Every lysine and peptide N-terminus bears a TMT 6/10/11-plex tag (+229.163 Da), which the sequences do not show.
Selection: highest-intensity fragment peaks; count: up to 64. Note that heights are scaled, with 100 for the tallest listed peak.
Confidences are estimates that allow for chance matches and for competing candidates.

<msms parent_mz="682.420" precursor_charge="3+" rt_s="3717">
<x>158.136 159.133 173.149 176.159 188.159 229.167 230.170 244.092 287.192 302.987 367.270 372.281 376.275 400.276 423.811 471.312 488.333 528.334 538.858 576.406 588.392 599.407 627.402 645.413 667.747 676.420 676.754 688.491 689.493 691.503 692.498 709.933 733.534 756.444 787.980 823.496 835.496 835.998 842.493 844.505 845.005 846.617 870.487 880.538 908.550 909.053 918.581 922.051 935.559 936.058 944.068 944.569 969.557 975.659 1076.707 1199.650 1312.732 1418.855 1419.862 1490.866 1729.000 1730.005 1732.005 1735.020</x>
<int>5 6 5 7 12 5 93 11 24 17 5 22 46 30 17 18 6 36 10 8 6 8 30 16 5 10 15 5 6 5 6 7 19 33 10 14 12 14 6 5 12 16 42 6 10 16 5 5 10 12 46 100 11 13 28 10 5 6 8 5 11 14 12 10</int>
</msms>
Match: GLAGVENVTELKK
Reliability: 99%
Close rivals: n/a
Mods: only the fixed ones | Formula: C83[13C]12H164N19[15N]3O26 | Theoretical neutral mass: 2044.2501 Da | Intensity explained: 64% | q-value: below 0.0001
What each peak is:
230.17	intact tag
244.09	internal EN
287.19	b_1
367.27	y_2++
372.28	a_2
376.28	y_1
400.28	b_2
423.81	y_3++
471.31	b_3
488.33	y_4++
528.33	b_4
538.86	y_5++
588.39	y_6++
599.41	a_5
627.40	b_5
645.41	y_7++
676.42	precursor-H2O+++
676.75	precursor-NH3+++
709.93	y_8++
733.53	y_2
756.44	b_6
787.98	y_10++
823.50	y_11++
835.50	b_12++
836.00	b_12++ iso1
842.49	a_7
846.62	y_3
870.49	b_7
969.56	b_8
975.66	y_4
1076.71	y_5
1199.65	b_10
1312.73	b_11
1418.86	y_8
1419.86	y_8 iso1

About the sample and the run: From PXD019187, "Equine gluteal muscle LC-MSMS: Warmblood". Derived from Equus caballus. The study asks which molecular changes drive myofibrillar myopathy (MFM) in Warmblood horses. Gluteus medius biopsies from 5 MFM and 4 control Warmblood horses were profiled by TMT10 quantitative proteomics alongside a separate mRNA-seq dataset. Cleaved with trypsin. Tandem mass spectra were obtained on Q Exactive HF.